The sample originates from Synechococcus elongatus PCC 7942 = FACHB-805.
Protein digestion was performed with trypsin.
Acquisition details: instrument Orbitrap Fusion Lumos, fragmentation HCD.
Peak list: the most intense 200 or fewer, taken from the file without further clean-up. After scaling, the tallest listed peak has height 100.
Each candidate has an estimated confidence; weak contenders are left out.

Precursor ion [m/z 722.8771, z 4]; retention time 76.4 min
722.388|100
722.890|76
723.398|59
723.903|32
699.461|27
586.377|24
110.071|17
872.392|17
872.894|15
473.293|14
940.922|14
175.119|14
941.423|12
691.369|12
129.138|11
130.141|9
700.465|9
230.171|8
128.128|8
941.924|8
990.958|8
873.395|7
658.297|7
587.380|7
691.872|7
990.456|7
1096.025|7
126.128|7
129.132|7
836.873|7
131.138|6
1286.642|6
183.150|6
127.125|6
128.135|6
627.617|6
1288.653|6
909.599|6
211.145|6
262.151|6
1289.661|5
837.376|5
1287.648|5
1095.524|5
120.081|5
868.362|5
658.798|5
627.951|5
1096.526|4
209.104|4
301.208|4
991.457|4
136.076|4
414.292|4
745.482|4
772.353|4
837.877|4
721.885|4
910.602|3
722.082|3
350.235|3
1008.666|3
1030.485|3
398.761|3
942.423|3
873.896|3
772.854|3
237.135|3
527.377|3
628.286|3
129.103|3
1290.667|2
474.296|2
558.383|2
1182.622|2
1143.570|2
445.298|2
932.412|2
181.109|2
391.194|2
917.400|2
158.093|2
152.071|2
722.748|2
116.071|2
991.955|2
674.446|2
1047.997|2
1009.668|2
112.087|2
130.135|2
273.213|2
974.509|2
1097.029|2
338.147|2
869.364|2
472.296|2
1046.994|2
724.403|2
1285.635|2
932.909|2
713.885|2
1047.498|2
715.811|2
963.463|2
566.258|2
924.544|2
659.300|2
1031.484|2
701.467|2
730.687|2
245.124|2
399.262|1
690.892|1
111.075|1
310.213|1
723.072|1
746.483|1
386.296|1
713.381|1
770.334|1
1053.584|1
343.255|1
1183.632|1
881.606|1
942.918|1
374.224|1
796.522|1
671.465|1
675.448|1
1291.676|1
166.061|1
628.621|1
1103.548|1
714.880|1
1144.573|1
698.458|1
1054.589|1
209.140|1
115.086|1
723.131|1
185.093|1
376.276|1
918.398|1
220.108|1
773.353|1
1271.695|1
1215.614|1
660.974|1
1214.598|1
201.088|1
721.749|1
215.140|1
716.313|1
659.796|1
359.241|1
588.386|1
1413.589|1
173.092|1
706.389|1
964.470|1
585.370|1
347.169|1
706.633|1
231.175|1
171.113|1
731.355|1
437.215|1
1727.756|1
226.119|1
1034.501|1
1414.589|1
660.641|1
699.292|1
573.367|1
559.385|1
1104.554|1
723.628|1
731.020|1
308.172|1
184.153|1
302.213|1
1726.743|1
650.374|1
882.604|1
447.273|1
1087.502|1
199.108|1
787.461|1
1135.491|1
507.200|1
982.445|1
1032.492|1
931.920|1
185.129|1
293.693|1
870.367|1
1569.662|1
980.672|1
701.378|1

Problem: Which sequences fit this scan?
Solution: (tmt)-GSVILPIVHAEIDYQRPTYC(cam)GDR
ID confidence: 99%
Lower-ranked matches: -

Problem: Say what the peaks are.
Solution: H immonium 110.071, H immonium isotope 111.075, R-NH3 immonium 112.087, reporter 126.128, reporter 127.125, reporter 128.128, reporter 128.135, reporter 129.132, reporter 129.138, reporter 130.135, reporter 130.141, reporter 131.138, Y immonium 136.076, y1-NH3 158.093, internal PT-CO 171.113, internal AE-CO 173.092, y1 175.119, internal HA-CO 181.109, internal LP-CO 183.150, internal LP-CO isotope 184.153, internal PT 199.108, internal AE 201.088, internal HA 209.104, internal VH-CO 209.140, internal LP 211.145, tag ion 230.171, tag ion isotope 231.175, internal VH 237.135, internal VHA 308.172, internal PIV 310.213, internal HAE 338.147, y3 347.169, b2 374.224, internal VHAE 437.215, a3 445.298, internal PIVH 447.273, b3 473.293, b3 isotope 474.296, y4 507.200, a4 558.383, a4 isotope 559.385, b9^2+ 573.367, b4 586.377, b4 isotope 587.380, b4 2nd isotope 588.386, y15^3+ 627.617, y15^3+ isotope 627.951, y15^3+ 2nd isotope 628.286, y15^3+ 3rd isotope 628.621, y10^2+ 658.297, y10^2+ isotope 658.798, y10^2+ 2nd isotope 659.300, y10^2+ 3rd isotope 659.796, y16^3+ 660.641, y16^3+ isotope 660.974, a5 671.465, b5 699.461, b5 isotope 700.465, b5 2nd isotope 701.467, y11^2+ 715.811, y11^2+ isotope 716.313, precursor^4+ 722.890, precursor^4+ isotope 723.131, y18^3+ 730.687, y18^3+ isotope 731.020, y18^3+ 2nd isotope 731.355, y12^2+ 772.353, y12^2+ isotope 772.854, y12^2+ 2nd isotope 773.353, b13^2+ 787.461, b6 796.522, y13^2+ 836.873, y13^2+ isotope 837.376, y13^2+ 2nd isotope 837.877, y7 868.362, y7 isotope 869.364, y7 2nd isotope 870.367, y14^2+ 872.392, y14^2+ isotope 872.894, y14^2+ 2nd isotope 873.395, y14^2+ 3rd isotope 873.896, a7 881.606, a7 isotope 882.604, b7 909.599, b7 isotope 910.602, y15-H2O^2+ 931.920, y15-NH3^2+ 932.412, y15-NH3^2+ isotope 932.909, y15^2+ 940.922, y15^2+ isotope 941.423, y15^2+ 2nd isotope 941.924, y15^2+ 3rd isotope 942.423, a8 980.672, y16^2+ 990.456, y16^2+ isotope 990.958, y16^2+ 2nd isotope 991.457, y16^2+ 3rd isotope 991.955, b8 1008.666, b8 isotope 1009.668, y17^2+ 1046.994, y17^2+ isotope 1047.498, y17^2+ 2nd isotope 1047.997, y18^2+ 1095.524, y18^2+ isotope 1096.025, y18^2+ 2nd isotope 1096.526, y18^2+ 3rd isotope 1097.029, y9-NH3 1135.491, y11-NH3 1413.589, y11-NH3 isotope 1414.589, y14-NH3 1726.743, y14-NH3 isotope 1727.756

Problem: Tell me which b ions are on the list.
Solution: b2, b3, b4, b5, b6, b7, b8, b9 and b13.

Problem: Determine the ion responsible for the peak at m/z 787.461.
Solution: m/z 787.461: b13^2+, the first 13 residues (GSVILPIVHAEID), charge 2+.